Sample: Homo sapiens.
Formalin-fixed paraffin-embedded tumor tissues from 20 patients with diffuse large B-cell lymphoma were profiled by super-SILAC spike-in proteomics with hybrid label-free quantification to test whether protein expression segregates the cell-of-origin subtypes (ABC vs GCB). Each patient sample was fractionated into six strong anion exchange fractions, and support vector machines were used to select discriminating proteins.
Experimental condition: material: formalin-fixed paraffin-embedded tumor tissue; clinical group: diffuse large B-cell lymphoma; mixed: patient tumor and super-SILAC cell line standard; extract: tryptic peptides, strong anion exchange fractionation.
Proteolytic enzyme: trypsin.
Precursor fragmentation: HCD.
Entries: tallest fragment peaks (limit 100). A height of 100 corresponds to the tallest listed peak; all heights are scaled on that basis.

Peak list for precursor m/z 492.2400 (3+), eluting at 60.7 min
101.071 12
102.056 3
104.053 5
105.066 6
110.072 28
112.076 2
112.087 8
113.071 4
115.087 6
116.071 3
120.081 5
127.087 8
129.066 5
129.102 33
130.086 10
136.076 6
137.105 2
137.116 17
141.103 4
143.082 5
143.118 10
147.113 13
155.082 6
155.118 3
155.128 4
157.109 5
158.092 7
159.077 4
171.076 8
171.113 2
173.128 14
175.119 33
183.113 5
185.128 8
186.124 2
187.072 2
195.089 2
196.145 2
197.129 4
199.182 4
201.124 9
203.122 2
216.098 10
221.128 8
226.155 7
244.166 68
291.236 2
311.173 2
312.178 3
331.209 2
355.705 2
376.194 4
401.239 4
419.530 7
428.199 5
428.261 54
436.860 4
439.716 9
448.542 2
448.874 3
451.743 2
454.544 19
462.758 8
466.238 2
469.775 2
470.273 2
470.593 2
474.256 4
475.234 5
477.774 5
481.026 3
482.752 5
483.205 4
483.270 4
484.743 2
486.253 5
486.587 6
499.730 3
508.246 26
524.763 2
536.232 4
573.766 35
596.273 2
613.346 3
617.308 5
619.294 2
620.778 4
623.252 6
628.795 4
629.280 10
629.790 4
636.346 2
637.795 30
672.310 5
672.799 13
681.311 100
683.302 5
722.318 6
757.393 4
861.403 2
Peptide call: ISQMHRVSC[Carbamidomethyl]SGGR - 99%
PTMs: carbamidomethylation on C9
Formula: C57H99N23O19S2
Calculated mass: 1473.6929 Da
Matched intensity: 47%
From protein: Collagen alpha-3(VI) chain (COL6A3, P12111)
Position in protein: 1869-1881
Measured neutral mass: 1473.698 Da
Stretches of unproven order: S8-C9, S10-G12
Marked peaks: immonium Q 101.071, immonium M 104.053, immonium H 110.072, immonium R-17 112.087, y1-18 157.109, y1-17 158.092, a2 173.128, y1 175.119, b2-18 183.113, b2 201.124, internal SQ 216.098, b3-18 311.173, y4 376.194, y8^2 439.716, y12^3 454.544, y9-17^2 499.730, y9^2 508.246, y10^2 573.766, y6 623.252, y11-18^2 628.795, y11-17^2 629.280, y11^2 637.795, y12-18^2 672.310, y12-17^2 672.799, y12^2 681.311, y7 722.318, y8-17 861.403